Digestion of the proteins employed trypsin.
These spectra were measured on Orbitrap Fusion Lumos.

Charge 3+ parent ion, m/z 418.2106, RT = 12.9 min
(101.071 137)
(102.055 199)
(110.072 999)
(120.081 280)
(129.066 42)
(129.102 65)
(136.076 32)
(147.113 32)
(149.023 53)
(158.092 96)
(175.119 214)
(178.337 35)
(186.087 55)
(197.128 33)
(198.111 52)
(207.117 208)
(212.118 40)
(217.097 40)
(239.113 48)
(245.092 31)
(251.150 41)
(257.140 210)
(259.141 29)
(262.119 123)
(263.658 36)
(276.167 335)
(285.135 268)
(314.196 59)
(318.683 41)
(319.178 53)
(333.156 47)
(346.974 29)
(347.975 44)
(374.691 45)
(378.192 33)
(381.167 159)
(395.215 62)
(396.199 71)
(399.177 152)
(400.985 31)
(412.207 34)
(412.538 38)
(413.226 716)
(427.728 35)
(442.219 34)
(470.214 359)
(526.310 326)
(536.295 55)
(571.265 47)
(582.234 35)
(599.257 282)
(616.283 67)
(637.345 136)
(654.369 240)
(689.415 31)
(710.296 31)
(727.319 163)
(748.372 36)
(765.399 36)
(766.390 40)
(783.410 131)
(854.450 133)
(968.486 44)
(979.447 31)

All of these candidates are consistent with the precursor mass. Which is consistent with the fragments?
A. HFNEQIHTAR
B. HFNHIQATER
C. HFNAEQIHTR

Answer: C

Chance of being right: 99%
Fragment matches:
175.119 y1
276.167 y2
413.226 y3
207.117 y3(2+)
526.310 y4
263.658 y4(2+)
654.369 y5
783.410 y6
854.450 y7
427.728 y7(2+)
968.486 y8
285.135 b2
399.177 b3
470.214 b4
599.257 b5
727.319 b6
158.092 y1-NH3
259.141 y2-NH3
395.215 y3-H2O
396.199 y3-NH3
198.111 y3-H2O(2+)
637.345 y5-NH3
318.683 y5-H2O(2+)
319.178 y5-NH3(2+)
765.399 y6-H2O
766.390 y6-NH3
381.167 b3-H2O
582.234 b5-NH3
710.296 b6-NH3
257.140 a2
442.219 a4
571.265 a5
412.207 prec-H2O(3+)
412.538 prec-NH3(3+)
186.087 NA internal
239.113 HT internal
251.150 IH internal
262.119 FN internal
333.156 FNA internal
101.071 imm Q
102.055 imm E
110.072 imm H
120.081 imm F